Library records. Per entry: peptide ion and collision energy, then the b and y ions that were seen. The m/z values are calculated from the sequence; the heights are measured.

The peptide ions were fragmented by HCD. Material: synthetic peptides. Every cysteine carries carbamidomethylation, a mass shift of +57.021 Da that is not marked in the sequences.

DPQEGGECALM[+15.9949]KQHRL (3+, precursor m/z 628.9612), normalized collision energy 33
1) 132.102  40 [y1]
2) 213.087  360 [b2]
3) 288.203  140 [y2]
4) 341.146  240 [b3]
5) 341.211  30 [y5++]
6) 414.729  50 [y6++]
7) 425.262  210 [y3]
8) 470.188  200 [b4]
9) 471.271  50 [y7++]
10) 506.790  40 [y8++]
11) 527.210  30 [b5]
12) 586.805  230 [y9++]
13) 651.326  70 [y10++]
14) 679.837  170 [y11++]
15) 681.415  200 [y5]
16) 708.348  1000 [y12++]
17) 772.869  770 [y13++]
18) 836.898  260 [y14++]
19) 885.425  40 [y15++]
20) 941.535  60 [y7]
21) 1012.572  50 [y8]
22) 1172.603  30 [y9]

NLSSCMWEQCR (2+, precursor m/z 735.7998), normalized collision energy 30
1) 175.119  90 [y1]
2) 228.134  460 [b2]
3) 315.166  100 [b3]
4) 335.150  120 [y2]
5) 463.208  240 [y3]
6) 535.204  40 [y7++]
7) 592.251  300 [y4]
8) 778.330  510 [y5]
9) 909.371  330 [y6]
10) 1069.401  300 [y7]
11) 1156.433  500 [y8]
12) 1243.465  1000 [y9]

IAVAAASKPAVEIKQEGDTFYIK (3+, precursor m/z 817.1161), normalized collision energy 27
1) 147.113  200 [y1]
2) 185.128  700 [b2]
3) 260.197  200 [y2]
4) 284.197  500 [b3]
5) 355.234  300 [b4]
6) 423.260  100 [y3]
7) 426.271  200 [b5]
8) 497.308  200 [b6]
9) 614.814  300 [y10++]
10) 671.376  600 [y5]
11) 712.435  100 [b8]
12) 739.440  100 [b15++]
13) 803.962  100 [b16++]
14) 843.425  300 [y7]
15) 869.457  700 [y15++]
16) 889.986  100 [b18++]
17) 933.504  200 [y16++]
18) 972.467  300 [y8]
19) 977.020  600 [y17++]
20) 1012.539  800 [y18++]
21) 1014.044  200 [b20++]
22) 1048.057  800 [y19++]
23) 1083.576  1000 [y20++]
24) 1100.526  500 [y9]
25) 1108.636  300 [b12]
26) 1133.110  400 [y21++]
27) 1221.720  200 [b13]
28) 1228.621  200 [y10]

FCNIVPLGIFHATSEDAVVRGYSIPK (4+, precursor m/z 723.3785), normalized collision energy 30
1) 147.113  64 [y1]
2) 244.166  564 [y2]
3) 308.106  449 [b2]
4) 422.149  256 [b3]
5) 535.233  141 [b4]
6) 545.324  103 [y10++]
7) 577.300  38 [y16+++]
8) 626.323  26 [y17+++]
9) 634.302  64 [b5]
10) 683.025  77 [y19+++]
11) 710.875  26 [y13++]
12) 720.720  38 [y20+++]
13) 753.071  1000 [y21+++]
14) 761.399  64 [y14++]
15) 786.094  372 [y22+++]
16) 796.918  103 [y15++]
17) 861.802  26 [y24+++]
18) 865.447  141 [y16++]
19) 938.981  141 [y17++]
20) 995.523  26 [y18++]
21) 1024.034  103 [y19++]
22) 1080.576  38 [y20++]
23) 1089.641  26 [y10]
24) 1129.102  397 [y21++]
25) 1178.637  51 [y22++]

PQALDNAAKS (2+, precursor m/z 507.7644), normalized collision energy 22
1) 106.050  32 [y1]
2) 226.119  1000 [b2]
3) 234.145  400 [y2]
4) 297.156  326 [b3]
5) 305.182  84 [y3]
6) 376.219  32 [y4]
7) 410.240  147 [b4]
8) 455.243  189 [b9++]
9) 459.238  168 [y9++]
10) 490.262  305 [y5]
11) 525.267  316 [b5]
12) 605.289  147 [y6]
13) 639.310  53 [b6]
14) 710.347  116 [b7]
15) 718.373  211 [y7]
16) 781.384  463 [b8]
17) 789.410  989 [y8]
18) 909.479  21 [b9]
19) 917.469  158 [y9]

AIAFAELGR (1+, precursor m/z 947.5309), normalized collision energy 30
1) 175.119  540 [y1]
2) 185.128  130 [b2]
3) 232.140  190 [y2]
4) 256.166  380 [b3]
5) 345.224  1000 [y3]
6) 403.234  290 [b4]
7) 474.271  350 [b5]
8) 545.304  80 [y5]
9) 603.314  760 [b6]
10) 692.373  120 [y6]
11) 716.398  200 [b7]
12) 763.410  100 [y7]
13) 773.419  70 [b8]

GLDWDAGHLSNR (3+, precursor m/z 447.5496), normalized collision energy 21
1) 171.113  150 [b2]
2) 286.140  50 [b3]
3) 342.183  10 [y6++]
4) 376.194  30 [y3]
5) 377.701  50 [y7++]
6) 435.215  160 [y8++]
7) 489.278  30 [y4]
8) 528.255  240 [y9++]
9) 585.768  1000 [y10++]
10) 626.337  10 [y5]
11) 683.358  30 [y6]
12) 754.395  20 [y7]
13) 869.422  30 [y8]

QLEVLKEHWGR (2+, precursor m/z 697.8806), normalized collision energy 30
1) 175.119  556 [y1]
2) 232.140  111 [y2]
3) 242.150  444 [b2]
4) 371.193  556 [b3]
5) 418.220  222 [y3]
6) 463.254  111 [y7++]
7) 555.279  556 [y4]
8) 577.309  333 [y9++]
9) 684.321  889 [y5]
10) 812.416  1000 [y6]
11) 925.500  889 [y7]
12) 977.541  111 [b8]
13) 1024.569  444 [y8]
14) 1153.611  778 [y9]

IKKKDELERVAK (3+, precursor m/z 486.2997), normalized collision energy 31
1) 147.113  80 [y1]
2) 218.150  20 [y2]
3) 237.163  10 [y4++]
4) 242.186  70 [b2]
5) 307.205  20 [b5++]
6) 358.227  50 [y6++]
7) 370.281  10 [b3]
8) 371.727  20 [b6++]
9) 422.748  80 [y7++]
10) 428.269  30 [b7++]
11) 473.319  20 [y4]
12) 544.309  280 [y9++]
13) 570.840  20 [b9++]
14) 602.362  70 [y5]
15) 608.356  1000 [y10++]
16) 613.403  30 [b5]
17) 620.375  20 [b10++]
18) 655.893  140 [b11++]
19) 672.404  440 [y11++]
20) 715.446  30 [y6]
21) 742.446  20 [b6]
22) 844.489  30 [y7]
23) 959.516  80 [y8]
24) 1087.611  30 [y9]

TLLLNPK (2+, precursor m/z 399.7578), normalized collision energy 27
1) 147.113  20 [y1]
2) 215.139  300 [b2]
3) 244.166  330 [y2]
4) 292.692  20 [y5++]
5) 328.223  20 [b3]
6) 349.234  20 [y6++]
7) 358.208  140 [y3]
8) 471.293  230 [y4]
9) 584.377  1000 [y5]
10) 697.461  70 [y6]

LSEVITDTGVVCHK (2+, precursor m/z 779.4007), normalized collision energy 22
1) 147.113  180 [y1]
2) 201.123  110 [b2]
3) 284.172  100 [y2]
4) 330.166  230 [b3]
5) 429.234  670 [b4]
6) 444.202  250 [y3]
7) 542.318  370 [b5]
8) 543.271  230 [y4]
9) 565.287  150 [y10++]
10) 614.821  270 [y11++]
11) 643.366  80 [b6]
12) 679.343  290 [y12++]
13) 699.361  350 [y6]
14) 722.859  250 [y13++]
15) 758.393  130 [b7]
16) 800.408  340 [y7]
17) 859.441  100 [b8]
18) 915.435  300 [y8]
19) 916.462  190 [b9]
20) 1015.531  80 [b10]
21) 1016.483  1000 [y9]
22) 1129.567  530 [y10]
23) 1228.635  140 [y11]
24) 1411.689  70 [b13]

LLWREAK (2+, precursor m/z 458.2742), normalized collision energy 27
1) 147.113  220 [y1]
2) 218.150  320 [y2]
3) 227.175  180 [b2]
4) 345.190  100 [y5++]
5) 401.732  300 [y6++]
6) 503.294  60 [y4]
7) 569.356  20 [b4]
8) 689.373  1000 [y5]
9) 698.398  330 [b5]
10) 769.436  160 [b6]
11) 802.457  250 [y6]